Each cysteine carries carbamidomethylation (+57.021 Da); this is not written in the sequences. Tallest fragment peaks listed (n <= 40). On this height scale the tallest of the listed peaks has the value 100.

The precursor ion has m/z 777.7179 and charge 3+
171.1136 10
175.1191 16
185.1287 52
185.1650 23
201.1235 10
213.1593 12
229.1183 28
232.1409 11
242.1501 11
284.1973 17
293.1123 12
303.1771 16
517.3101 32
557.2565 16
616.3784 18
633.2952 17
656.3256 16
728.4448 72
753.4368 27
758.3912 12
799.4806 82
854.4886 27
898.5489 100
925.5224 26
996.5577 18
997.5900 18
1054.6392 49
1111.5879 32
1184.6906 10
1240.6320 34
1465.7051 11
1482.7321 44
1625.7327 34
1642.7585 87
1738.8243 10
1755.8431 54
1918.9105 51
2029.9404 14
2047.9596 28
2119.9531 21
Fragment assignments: 171.11 (int AV) | 175.12 (y1) | 185.13 (b2) | 201.12 (int VT) | 229.12 (int VE) | 232.14 (y2) | 242.15 (int LAG) | 284.20 (b3) | 293.11 (int EY) | 303.18 (y3) | 517.31 (y5) | 616.38 (y6) | 753.44 (y7) | 854.49 (y8) | 925.52 (y9) | 996.56 (y10) | 1111.59 (y11) | 1240.63 (y12) | 1465.71 (y14-NH3) | 1482.73 (y14) | 1625.73 (y15-NH3) | 1642.76 (y15) | 1738.82 (y16-NH3) | 1755.84 (y16) | 1918.91 (y17) | 2029.94 (y18-H2O) | 2047.96 (y18)
First choice: LAVEYLCNQEDAATHVTLAGR
Certainty: 99%
Alternative assignments: nothing close
Formula: C99H159N29O34S
Monoisotopic mass: 2330.1325 Da
Mass error: -0.3 ppm
Share of listed intensity explained: 62%
Bonds covered: 17 of 20
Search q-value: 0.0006
Measured neutral mass: 2330.132 Da

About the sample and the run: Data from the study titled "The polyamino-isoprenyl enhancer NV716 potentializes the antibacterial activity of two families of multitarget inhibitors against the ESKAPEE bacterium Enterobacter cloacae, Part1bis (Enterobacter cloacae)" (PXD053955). Material from Enterobacter cloacae was analysed. The sample: strain: ATCC 23355; material: cell lysate; extract: streptavidin enrichment of click-labelled proteins. Digest: trypsin. Data acquired on Q Exactive Plus. The peak lists were processed by MaxQuant, which moves fragments of known charge to their 1+ m/z.